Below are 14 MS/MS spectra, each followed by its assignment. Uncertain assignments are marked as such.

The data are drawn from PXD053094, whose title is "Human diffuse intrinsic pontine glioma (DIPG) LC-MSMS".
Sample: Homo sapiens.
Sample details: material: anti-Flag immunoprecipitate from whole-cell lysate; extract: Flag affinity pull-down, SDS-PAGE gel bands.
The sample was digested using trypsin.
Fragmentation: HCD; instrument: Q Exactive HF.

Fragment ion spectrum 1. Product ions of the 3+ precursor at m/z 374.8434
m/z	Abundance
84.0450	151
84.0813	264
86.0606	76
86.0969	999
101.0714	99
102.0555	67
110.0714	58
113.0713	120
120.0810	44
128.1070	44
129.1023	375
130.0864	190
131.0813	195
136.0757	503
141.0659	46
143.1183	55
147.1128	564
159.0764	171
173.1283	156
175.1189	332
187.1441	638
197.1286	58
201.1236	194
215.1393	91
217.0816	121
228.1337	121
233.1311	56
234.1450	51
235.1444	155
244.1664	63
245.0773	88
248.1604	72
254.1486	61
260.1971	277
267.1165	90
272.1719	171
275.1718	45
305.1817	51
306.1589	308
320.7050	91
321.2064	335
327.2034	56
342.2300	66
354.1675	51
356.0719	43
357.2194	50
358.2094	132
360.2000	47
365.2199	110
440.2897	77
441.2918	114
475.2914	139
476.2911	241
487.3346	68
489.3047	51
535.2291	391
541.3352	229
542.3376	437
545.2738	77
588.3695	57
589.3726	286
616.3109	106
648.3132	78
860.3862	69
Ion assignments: no assignments
Call: unknown
Measured neutral mass: 1121.508 Da

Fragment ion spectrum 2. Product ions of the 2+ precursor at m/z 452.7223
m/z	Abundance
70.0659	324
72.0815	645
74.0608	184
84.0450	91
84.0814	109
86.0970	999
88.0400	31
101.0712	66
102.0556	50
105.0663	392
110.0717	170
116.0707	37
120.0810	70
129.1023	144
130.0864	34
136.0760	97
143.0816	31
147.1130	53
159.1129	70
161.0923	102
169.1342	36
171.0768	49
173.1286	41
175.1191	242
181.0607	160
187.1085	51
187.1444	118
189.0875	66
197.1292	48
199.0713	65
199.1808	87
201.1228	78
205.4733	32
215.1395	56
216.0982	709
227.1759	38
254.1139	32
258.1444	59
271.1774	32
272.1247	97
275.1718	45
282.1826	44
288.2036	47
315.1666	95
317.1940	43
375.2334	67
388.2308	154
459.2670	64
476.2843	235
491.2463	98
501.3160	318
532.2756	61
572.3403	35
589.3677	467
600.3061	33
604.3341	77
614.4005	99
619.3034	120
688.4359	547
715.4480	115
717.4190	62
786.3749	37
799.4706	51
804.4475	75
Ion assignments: no assignments
Call: no reliable match
Measured neutral mass: 903.430 Da

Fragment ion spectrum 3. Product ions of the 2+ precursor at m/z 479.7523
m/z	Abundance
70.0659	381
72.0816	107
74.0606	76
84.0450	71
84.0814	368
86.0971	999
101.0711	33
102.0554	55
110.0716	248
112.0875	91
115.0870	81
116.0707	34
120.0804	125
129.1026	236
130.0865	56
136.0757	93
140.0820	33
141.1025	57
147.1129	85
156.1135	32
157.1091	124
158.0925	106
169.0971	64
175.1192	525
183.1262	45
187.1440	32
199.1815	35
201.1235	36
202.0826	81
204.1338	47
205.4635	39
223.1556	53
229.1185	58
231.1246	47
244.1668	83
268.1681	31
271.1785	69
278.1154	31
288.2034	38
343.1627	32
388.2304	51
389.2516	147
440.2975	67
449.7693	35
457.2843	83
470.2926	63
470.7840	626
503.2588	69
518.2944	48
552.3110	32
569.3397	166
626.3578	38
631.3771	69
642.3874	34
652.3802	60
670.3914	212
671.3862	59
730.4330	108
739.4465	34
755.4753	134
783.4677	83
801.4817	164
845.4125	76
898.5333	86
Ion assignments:
72.0816,immonium V
86.0971,immonium L/I
112.0875,immonium R-NH3
157.1091,y1-H2O
158.0925,y1-NH3
175.1192,y1
201.1235,a2
229.1185,b2
343.1627,b3
388.2304,y3
503.2588,y4
845.4125,y7
Call: IDNLDVNR
Probability: 0.70
Alternatives: something unlisted (0.30)
Measured neutral mass: 957.490 Da

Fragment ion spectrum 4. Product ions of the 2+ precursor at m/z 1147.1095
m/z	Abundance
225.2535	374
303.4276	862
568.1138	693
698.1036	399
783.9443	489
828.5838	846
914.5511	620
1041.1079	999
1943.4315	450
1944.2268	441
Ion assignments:
914.5511,y8
Call: QELFRMM(+15.99)AVAADTLQRLGAR
Probability: 0.30
Alternatives: QELFRM(+15.99)MAVAADTLQRLGAR (0.30); something unlisted (0.40)
Localization is not certain.
Measured neutral mass: 2292.204 Da

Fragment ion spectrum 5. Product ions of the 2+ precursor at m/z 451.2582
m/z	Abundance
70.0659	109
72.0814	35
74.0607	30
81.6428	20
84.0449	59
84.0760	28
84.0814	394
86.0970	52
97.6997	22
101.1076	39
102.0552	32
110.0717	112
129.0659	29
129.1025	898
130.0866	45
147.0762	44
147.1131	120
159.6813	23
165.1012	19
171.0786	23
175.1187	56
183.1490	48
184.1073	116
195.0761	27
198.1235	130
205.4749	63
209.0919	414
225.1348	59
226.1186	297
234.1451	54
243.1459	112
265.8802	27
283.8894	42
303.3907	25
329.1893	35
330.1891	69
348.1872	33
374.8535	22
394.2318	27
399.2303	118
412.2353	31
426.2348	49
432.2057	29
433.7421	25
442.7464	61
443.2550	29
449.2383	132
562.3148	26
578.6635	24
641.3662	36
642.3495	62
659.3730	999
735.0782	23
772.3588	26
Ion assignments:
70.0659,immonium P
74.0607,immonium T
84.0814,immonium K-NH3
86.0970,immonium L/I
101.1076,immonium K
129.1025,y1-H2O
130.0866,y1-NH3
147.1131,y1
225.1348,b2-H2O
226.1186,b2-NH3
234.1451,y2
243.1459,b2
330.1891,y6++
348.1872,y3
394.2318,y7++
426.2348,int. PITN
432.2057,y4-NH3
442.7464,precursor-NH3++
449.2383,y4
562.3148,y5
641.3662,y6-H2O
642.3495,y6-NH3
659.3730,y6
Call: NKPITNSK
Probability: 0.99
Molecular formula: C38H68N12O13; Theoretical neutral mass: 900.5029 Da; Precursor mass error: -1.1 ppm; Organism: Homo sapiens; Measured neutral mass: 900.502 Da

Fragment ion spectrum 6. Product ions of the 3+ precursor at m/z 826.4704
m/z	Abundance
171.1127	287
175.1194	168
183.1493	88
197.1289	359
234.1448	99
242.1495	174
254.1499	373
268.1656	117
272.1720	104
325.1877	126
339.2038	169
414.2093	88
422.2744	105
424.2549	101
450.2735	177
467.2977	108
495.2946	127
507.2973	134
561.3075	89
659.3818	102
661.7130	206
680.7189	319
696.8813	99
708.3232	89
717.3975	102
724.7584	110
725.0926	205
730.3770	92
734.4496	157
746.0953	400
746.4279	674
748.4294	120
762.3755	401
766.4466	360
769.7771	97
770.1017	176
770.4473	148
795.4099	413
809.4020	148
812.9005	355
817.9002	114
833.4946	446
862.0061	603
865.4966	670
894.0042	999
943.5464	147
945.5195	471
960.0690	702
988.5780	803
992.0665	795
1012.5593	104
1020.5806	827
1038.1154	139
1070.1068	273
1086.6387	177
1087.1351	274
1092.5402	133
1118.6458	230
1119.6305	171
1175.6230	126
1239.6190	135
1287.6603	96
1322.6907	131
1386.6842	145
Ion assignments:
175.1194,y1
183.1493,a2
748.4294,b14++
809.4020,y7-NH3
Call: LPLLPPESPGPLRQRHVAC(+57.02)LAR
Probability: 0.55
Alternatives: something unlisted (0.45)
Measured neutral mass: 2476.389 Da

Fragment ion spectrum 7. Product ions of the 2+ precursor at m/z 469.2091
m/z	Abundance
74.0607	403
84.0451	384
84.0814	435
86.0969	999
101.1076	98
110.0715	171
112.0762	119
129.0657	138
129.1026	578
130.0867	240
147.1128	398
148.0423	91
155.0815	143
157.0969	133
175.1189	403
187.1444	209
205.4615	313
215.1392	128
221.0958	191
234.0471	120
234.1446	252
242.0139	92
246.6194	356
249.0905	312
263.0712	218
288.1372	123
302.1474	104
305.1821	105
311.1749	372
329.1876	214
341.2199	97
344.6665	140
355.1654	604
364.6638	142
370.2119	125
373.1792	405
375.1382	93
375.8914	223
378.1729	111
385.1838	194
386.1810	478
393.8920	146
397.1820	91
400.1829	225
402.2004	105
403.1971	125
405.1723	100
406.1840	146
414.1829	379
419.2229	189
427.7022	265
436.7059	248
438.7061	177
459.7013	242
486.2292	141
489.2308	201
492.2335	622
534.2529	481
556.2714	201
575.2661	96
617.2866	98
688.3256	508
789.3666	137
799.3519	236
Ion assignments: no assignments
Call: not identified
Measured neutral mass: 936.404 Da

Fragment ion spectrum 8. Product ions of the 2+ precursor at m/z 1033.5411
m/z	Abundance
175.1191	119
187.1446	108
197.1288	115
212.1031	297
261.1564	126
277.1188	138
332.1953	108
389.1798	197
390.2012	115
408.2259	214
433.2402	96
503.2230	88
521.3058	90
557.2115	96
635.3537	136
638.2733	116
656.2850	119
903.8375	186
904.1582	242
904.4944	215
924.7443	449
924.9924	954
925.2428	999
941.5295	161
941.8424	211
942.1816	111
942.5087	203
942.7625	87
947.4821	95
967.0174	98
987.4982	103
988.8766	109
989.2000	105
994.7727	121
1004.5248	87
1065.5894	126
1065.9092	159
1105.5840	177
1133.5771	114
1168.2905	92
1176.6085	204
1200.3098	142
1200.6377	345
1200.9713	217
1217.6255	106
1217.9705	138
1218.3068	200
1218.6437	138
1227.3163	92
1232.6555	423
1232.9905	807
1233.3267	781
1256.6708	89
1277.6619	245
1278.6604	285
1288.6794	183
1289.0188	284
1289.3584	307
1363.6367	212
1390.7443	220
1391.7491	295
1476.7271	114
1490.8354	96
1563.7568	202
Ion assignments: no assignments
Call: unknown
Measured neutral mass: 2065.068 Da

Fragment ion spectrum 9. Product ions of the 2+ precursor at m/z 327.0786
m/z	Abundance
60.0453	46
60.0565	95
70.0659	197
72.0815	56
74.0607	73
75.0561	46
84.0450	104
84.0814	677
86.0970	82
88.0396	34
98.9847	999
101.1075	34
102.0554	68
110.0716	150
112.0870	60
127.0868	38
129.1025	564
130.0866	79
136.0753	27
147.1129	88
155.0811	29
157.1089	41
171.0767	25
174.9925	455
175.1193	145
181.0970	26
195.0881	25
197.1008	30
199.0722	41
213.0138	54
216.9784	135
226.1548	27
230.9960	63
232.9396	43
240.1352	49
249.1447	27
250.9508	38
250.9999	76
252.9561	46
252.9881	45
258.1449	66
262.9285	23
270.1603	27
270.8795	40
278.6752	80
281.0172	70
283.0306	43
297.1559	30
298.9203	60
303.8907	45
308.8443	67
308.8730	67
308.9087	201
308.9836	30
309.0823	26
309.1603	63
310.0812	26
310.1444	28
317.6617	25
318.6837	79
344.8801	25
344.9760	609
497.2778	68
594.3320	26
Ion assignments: no assignments
Call: unknown
Measured neutral mass: 652.143 Da

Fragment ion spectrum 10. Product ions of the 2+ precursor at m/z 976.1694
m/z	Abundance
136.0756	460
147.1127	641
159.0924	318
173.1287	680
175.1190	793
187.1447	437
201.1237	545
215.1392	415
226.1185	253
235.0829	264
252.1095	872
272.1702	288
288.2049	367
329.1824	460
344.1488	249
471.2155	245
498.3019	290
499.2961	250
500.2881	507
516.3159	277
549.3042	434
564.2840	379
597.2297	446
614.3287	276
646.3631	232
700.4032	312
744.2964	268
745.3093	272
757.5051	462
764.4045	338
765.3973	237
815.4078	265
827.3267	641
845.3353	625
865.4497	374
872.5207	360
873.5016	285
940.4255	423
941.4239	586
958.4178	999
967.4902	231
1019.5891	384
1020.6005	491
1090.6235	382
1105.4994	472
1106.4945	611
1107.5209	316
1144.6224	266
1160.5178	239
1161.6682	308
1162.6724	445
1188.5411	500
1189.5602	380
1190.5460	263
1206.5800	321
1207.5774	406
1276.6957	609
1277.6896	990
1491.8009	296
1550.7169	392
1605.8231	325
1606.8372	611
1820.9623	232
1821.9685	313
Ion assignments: no assignments
Call: no reliable match
Measured neutral mass: 1950.324 Da

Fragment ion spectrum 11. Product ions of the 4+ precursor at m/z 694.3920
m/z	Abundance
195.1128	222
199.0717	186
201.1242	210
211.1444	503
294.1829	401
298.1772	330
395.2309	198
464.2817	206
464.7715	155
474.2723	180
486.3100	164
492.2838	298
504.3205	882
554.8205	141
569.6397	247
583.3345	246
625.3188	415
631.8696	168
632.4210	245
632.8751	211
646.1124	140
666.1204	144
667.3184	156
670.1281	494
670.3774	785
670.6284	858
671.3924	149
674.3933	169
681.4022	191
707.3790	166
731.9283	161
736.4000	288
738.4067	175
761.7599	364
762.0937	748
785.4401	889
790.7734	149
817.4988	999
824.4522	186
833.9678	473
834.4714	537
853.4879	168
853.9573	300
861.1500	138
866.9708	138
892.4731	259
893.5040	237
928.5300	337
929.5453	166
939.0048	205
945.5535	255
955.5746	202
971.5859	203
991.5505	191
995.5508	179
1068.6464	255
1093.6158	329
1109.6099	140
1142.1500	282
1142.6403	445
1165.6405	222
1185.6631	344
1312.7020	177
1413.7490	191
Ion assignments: no assignments
Call: none found
Measured neutral mass: 2773.539 Da

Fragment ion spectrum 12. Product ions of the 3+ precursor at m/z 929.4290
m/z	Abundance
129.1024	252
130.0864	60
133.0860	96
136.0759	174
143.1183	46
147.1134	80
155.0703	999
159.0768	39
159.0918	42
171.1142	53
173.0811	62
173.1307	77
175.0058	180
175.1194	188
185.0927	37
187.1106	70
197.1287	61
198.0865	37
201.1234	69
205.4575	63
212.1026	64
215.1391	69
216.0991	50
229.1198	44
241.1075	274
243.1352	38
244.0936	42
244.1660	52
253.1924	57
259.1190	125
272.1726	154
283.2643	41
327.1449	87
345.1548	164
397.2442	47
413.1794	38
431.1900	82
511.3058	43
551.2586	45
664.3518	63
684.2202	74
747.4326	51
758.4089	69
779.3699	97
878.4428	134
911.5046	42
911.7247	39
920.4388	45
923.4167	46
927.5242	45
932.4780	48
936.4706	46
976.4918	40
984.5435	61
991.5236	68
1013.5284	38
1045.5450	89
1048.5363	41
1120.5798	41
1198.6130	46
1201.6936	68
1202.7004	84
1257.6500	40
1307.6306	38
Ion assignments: no assignments
Call: unidentified
Measured neutral mass: 2785.265 Da

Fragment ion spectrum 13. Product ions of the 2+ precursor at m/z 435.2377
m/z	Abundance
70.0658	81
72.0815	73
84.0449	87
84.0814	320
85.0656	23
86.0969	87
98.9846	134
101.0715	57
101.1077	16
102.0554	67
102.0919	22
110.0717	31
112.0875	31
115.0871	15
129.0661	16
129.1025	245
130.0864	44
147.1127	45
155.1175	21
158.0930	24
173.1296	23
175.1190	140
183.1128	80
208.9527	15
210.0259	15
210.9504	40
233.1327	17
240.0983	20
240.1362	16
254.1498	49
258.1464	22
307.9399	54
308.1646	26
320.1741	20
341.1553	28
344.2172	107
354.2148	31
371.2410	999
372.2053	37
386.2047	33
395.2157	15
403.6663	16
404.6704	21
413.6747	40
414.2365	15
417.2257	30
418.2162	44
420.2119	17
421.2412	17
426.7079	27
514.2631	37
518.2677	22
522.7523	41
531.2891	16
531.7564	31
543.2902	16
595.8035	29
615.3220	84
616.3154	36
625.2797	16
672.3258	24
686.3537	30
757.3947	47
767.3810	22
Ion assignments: no assignments
Call: unassigned
Measured neutral mass: 868.461 Da

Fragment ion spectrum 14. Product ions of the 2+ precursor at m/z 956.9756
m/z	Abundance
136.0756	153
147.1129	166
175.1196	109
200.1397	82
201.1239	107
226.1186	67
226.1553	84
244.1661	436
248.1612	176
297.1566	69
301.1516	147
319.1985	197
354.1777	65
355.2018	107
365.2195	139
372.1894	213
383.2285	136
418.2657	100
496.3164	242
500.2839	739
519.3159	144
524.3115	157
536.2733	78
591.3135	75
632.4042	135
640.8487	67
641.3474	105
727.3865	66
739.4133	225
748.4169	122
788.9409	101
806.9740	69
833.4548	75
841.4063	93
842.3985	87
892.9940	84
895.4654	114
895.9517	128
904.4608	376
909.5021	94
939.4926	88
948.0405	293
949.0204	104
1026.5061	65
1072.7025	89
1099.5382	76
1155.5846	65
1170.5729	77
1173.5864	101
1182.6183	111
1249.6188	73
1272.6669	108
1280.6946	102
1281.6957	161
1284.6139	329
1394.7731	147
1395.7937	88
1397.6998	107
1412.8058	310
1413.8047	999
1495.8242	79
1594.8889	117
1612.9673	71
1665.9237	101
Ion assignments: no assignments
Call: not identified
Measured neutral mass: 1911.937 Da